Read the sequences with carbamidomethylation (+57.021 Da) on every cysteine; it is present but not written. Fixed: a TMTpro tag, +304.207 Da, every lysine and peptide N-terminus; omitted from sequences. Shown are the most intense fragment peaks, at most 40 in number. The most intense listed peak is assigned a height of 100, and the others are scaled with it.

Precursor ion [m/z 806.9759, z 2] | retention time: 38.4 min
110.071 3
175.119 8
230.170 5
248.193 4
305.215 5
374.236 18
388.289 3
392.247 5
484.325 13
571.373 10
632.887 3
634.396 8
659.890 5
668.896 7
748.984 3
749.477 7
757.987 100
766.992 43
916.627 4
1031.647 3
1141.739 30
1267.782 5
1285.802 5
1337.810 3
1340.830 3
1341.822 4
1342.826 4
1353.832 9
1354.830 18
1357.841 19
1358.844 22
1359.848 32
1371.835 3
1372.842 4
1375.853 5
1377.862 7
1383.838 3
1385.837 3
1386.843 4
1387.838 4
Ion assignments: y1+ +R = 175.119, y4+ +PIV = 484.325, y5+ +K = 916.627, y7+ +PQ = 1141.739, y7++ = 571.373, b4-H3PO4+ = 1031.647, precursor-H3PO4++ = 757.987, tag ion = 305.215
Candidate: S[Phospho]PQKPIVR (confidence 0.99)
Chemical formula: C57[13C]14H124N15[15N]4O20P
Precursor mass error: +0.9 ppm
Matched intensity: 39%
Bonds covered: 4 of 7
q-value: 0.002
Protein match: Serine/threonine-protein kinase B-raf (BRAF, P15056)
Protein positions: 151-158
Taxon: Homo sapiens

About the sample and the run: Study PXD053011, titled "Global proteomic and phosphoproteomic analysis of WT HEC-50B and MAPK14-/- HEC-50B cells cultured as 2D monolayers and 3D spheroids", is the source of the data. The material is from Homo sapiens. Sample details: strain: HEC-50B; material: cells; time: 12 days culture; extract: phosphopeptides (Fe-NTA enrichment); mixed conditions: wild type and MAPK14 knockout, 2D monolayer and 3D spheroid; fraction: 3. Digestion protease: trypsin. Instrument: Orbitrap Exploris 480, HCD.